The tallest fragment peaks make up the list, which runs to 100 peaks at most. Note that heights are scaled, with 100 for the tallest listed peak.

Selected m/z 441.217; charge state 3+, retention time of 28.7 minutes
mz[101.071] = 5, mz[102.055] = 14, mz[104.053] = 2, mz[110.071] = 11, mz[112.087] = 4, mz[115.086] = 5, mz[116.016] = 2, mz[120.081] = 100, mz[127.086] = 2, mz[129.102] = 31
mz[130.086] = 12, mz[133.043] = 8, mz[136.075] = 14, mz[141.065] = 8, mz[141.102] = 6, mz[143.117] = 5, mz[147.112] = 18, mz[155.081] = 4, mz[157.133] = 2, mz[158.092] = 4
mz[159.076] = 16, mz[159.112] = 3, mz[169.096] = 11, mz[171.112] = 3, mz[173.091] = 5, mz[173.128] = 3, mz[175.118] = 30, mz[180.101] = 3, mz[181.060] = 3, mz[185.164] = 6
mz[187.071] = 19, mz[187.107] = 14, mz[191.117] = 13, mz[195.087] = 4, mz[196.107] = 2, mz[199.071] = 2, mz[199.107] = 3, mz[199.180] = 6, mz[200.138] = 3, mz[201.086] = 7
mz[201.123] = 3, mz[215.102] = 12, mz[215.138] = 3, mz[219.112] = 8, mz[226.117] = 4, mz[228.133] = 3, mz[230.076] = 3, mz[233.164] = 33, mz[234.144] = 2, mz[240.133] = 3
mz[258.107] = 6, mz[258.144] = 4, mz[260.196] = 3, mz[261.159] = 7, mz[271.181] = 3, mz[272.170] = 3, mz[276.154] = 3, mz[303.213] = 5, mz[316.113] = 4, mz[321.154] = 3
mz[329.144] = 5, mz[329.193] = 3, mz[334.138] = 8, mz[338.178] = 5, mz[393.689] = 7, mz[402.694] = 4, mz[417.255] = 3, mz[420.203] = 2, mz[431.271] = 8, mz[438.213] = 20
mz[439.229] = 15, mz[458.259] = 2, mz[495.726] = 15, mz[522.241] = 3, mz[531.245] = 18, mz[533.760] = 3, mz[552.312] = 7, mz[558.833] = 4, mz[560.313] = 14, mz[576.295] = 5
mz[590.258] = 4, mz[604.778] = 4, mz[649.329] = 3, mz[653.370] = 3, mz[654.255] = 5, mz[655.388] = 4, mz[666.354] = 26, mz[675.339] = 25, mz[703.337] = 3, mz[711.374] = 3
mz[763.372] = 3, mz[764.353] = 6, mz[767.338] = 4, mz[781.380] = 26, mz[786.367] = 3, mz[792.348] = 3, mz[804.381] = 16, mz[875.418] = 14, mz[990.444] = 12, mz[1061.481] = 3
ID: LFADAEDEQKR [99%]
Theoretical neutral mass: 1320.6310 Da; Bond coverage: 10 of 10; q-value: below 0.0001; Precursor neutral mass: 1320.629 Da
What each peak is:
101.071	imm. Q
102.055	imm. E
112.087	imm. R-NH3
120.081	imm. F
158.092	y1-NH3
159.076	AD-CO internal
173.091	AE-CO internal
175.118	y1
187.071	AD internal
191.117	FA-CO internal
201.086	AE internal
219.112	FA internal
233.164	a2
258.107	EQ internal
261.159	b2
303.213	y2
316.113	DAE internal
334.138	FAD internal
393.689	y6-H2O^2
402.694	y6^2
431.271	y3
438.213	y7^2
495.726	y8^2
522.241	y9-H2O^2
531.245	y9^2
560.313	y4
604.778	y10^2
675.339	y5
786.367	y6-H2O
804.381	y6
875.418	y7
990.444	y8
1061.481	y9

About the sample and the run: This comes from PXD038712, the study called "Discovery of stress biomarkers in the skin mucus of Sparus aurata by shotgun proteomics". Organism: Sparus aurata. Recorded for this sample: material: skin mucus; treatment: hypoxia. Enzyme used for proteolysis: trypsin. The experiment used Q Exactive as its mass spectrometer.